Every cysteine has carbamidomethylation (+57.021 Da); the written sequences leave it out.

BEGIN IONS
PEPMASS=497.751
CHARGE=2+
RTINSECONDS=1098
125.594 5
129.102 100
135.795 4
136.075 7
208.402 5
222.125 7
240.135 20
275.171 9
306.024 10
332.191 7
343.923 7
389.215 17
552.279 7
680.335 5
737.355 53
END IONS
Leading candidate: EKGGAYGGGAK
Certainty: high, 99%
Modified residues: none | Chemical formula: C42H67N13O15 | Calculated mass: 993.4880 Da | Intensity explained: 86% | Bond coverage: 6 of 10 | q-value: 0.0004 | Source protein: Presequence protease, mitochondrial (PITRM1, Q5JRX3) | Position in protein: 901-911 | Organism: Homo sapiens | Precursor neutral mass: 993.487 Da
Fragment matches: {"y1-H2O": 129.102, "immonium Y": 136.075, "b2-H2O": 240.135, "y3": 275.171, "y4": 332.191, "y5": 389.215, "y6": 552.279, "y8": 680.335, "y9": 737.355}

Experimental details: Organism(s): Homo sapiens. Recorded for this sample: run type: fraction series; material: kidney cortex biopsy, pooled; fraction: gel slice 07. enzyme=trypsin. MS used: Q Exactive HF.